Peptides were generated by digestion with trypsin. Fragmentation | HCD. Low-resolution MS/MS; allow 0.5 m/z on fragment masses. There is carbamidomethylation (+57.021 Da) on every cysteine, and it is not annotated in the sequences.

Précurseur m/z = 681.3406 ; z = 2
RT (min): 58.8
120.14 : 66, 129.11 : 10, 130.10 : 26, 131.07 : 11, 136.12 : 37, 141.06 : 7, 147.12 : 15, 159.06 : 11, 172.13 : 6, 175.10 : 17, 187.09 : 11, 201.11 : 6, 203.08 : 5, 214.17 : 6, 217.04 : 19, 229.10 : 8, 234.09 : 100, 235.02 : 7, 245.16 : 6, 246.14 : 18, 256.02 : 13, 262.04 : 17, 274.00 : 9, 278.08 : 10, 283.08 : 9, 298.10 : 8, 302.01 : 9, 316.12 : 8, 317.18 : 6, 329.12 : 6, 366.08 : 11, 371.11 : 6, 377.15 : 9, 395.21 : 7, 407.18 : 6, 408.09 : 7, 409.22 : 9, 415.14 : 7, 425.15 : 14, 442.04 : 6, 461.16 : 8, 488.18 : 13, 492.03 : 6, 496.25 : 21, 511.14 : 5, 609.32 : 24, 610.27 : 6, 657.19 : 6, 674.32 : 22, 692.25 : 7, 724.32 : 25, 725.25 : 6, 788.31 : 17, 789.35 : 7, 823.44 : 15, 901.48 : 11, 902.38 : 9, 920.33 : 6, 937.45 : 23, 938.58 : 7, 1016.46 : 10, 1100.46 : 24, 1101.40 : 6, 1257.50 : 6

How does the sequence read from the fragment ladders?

Precursor record: m/z 681.3406 | charge 2+ | neutral mass 1360.667 Da.

Starting from water plus a proton (19.018), the y series reads from the C-terminus:
y1 147.12: +128.10 = K/Q
y2 246.14: +99.02 = V
y3 409.22: +163.08 = Y
y4 496.25: +87.03 = S
y5 609.32: +113.07 = L/I
y6 724.32: +115.00 = D
y7 823.44: +99.12 = V
y8 937.45: +114.01 = N
y9 1100.46: +163.01 = Y
Subtract the last y ion from the whole peptide (MH+): 261.21 = possibly C(+57.02) + T, or F + N, or M(+15.99) + N (order not shown)

b fragments, read from the N-terminus, starting with one proton (1.007):
b2 262.04: +261.03 = possibly C(+57.02) + T, or F + N, or M(+15.99) + N (order not shown)
b3 425.15: +163.11 = Y

Combined: <gap 261.03>YNVDLSYV(K/Q). These steps give only the mass of each gap. Any L could be I.

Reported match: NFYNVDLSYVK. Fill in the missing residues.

261.03 = NF (calculated 261.111)
The whole peptide comes to 1360.666 Da, against 1360.667 measured.

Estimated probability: 0.99
Labelled peaks: 120.14 (Imm-F) | 129.11 (y1-H2O) | 130.10 (y1-NH3) | 136.12 (Imm-Y) | 147.12 (y1) | 229.10 (y2-NH3) | 234.09 (a2) | 245.16 (b2-NH3) | 246.14 (y2) | 262.04 (b2) | 407.18 (b3-H2O) | 408.09 (b3-NH3) | 409.22 (y3) | 425.15 (b3) | 496.25 (y4) | 511.14 (a4) | 609.32 (y5) | 724.32 (y6) | 823.44 (y7) | 937.45 (y8) | 938.58 (y8 isotope) | 1100.46 (y9) | 1101.40 (y9 isotope)